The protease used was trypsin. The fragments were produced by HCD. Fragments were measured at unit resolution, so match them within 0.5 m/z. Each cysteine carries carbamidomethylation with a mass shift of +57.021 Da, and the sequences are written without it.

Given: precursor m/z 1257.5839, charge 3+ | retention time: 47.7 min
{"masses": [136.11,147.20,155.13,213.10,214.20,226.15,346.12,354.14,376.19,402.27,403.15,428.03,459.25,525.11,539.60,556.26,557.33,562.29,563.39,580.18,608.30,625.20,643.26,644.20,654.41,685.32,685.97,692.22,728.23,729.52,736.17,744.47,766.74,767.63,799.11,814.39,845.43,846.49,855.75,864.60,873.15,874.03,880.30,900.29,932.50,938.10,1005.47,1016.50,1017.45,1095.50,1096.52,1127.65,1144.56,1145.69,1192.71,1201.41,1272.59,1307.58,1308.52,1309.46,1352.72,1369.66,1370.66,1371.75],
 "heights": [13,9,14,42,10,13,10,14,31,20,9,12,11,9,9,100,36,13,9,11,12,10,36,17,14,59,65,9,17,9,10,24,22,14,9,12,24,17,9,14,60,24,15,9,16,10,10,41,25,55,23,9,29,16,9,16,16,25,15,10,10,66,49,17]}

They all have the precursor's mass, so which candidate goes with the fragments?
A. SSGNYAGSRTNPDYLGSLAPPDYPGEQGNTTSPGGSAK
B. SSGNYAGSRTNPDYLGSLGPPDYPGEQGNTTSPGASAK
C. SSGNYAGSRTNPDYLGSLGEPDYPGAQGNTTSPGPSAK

Candidate C. A count of matched b and y ions gives 12 for A, 11 for B and 25 for C.

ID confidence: 0.99
Fragment annotation: imm Y at 136.11, y1 at 147.20, b4 at 346.12, y4 at 402.27, y5 at 459.25, y6 at 556.26, y6 isotope at 557.33, b6-H2O at 562.29, b6 at 580.18, y13(2+) at 608.30, y7 at 643.26, y7 isotope at 644.20, b13(2+) at 654.41, y15(2+) at 685.32, y8 at 744.47, y9 at 845.43, b17(2+) at 864.60, y18(2+) at 873.15, b9 at 880.30, y11 at 1016.50, y11 isotope at 1017.45, b11 at 1095.50, b11 isotope at 1096.52, y12 at 1144.56, y12 isotope at 1145.69, b23-H2O(2+) or b12 at 1192.71, b23(2+) at 1201.41, y14 at 1272.59, b13 at 1307.58, b13 isotope at 1308.52, y15 at 1369.66, y15 isotope at 1370.66